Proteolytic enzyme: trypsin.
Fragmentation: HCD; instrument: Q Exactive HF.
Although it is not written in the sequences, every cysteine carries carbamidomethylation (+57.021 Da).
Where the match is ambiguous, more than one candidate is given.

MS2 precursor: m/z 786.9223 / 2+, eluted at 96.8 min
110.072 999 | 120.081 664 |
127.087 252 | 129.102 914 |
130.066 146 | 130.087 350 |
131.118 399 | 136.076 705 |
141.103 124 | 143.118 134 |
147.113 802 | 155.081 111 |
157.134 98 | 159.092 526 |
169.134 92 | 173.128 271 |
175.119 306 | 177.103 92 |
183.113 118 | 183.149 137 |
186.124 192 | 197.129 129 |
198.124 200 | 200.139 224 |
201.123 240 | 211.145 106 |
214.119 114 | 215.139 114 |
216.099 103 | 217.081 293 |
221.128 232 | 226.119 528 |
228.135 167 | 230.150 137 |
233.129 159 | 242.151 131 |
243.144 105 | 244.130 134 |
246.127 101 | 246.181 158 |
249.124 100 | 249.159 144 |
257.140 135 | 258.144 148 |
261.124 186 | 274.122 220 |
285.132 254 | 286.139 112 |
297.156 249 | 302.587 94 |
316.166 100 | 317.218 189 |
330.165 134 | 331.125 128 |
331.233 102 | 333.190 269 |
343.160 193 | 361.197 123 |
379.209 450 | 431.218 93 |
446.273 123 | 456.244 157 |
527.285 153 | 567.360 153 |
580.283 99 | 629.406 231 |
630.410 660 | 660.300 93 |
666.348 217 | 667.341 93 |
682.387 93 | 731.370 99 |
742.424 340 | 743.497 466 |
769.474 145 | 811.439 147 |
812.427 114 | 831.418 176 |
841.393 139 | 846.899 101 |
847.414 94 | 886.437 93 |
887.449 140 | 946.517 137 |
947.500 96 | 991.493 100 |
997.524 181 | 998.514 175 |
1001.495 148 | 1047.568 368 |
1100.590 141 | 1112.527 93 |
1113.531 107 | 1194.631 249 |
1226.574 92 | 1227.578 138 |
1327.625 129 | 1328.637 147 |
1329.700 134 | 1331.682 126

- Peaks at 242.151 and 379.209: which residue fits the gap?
  Here the gap is 137.058, a match for histidine (H) with its residue mass of 137.059.

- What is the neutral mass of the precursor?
  M = (m/z − 1.00728) × 2 = 1571.830 Da.

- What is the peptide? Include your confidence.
  LQHFTGFPAQLWK
Certainty: almost certain

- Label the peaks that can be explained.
  imm H 110.072, y1-H2O+ 129.102, y1+ 147.113, imm F 120.081, imm W 159.092, b3+ 379.209, y9+ 1047.568, y1-NH3+ 130.087, y6+ 742.424, y2+ 333.190, y10+ 1194.631, internal PAQ 297.156, y11++ 666.348, b7+ 831.418, y8+ 946.517, b2+ 242.151, y11+ 1331.682, y3+ 446.273, b3-H2O+ 361.197, y2-NH3+ 316.166

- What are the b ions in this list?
  b2, b3 and b7.

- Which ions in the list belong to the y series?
  y1, y2, y3, y6, y8, y9, y10 and y11.